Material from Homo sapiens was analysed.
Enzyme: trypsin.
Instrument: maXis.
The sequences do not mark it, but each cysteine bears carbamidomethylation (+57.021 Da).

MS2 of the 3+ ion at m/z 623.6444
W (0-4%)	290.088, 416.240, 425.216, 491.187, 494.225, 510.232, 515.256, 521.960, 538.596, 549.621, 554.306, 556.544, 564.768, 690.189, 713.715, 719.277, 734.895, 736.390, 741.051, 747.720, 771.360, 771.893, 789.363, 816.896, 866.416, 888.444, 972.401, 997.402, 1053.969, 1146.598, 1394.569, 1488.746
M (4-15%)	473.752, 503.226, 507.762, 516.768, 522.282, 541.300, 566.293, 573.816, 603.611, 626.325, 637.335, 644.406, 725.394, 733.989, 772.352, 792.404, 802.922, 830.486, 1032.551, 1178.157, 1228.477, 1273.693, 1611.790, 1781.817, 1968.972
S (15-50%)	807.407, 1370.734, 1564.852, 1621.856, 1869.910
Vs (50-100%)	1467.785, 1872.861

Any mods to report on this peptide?
Yes, list deamidation on N10.

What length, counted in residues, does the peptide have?
The peptide is 17 residues long.

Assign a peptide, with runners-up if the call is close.
SCGPPPQLSN[Deamidated]GEVKEIR
Confidence: highly likely, 90%

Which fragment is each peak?
644.406 is y5+, 830.486 is y7+, 1032.551 is y9+, 516.768 is y9++, 1273.693 is y11+, 637.335 is y11++, 1370.734 is y12+, 1467.785 is y13+, 1564.852 is y14+, 522.282 is y14+++, 1621.856 is y15+, 507.762 is y9-H2O++, 725.394 is y13-H2O++, 802.922 is y15-NH3++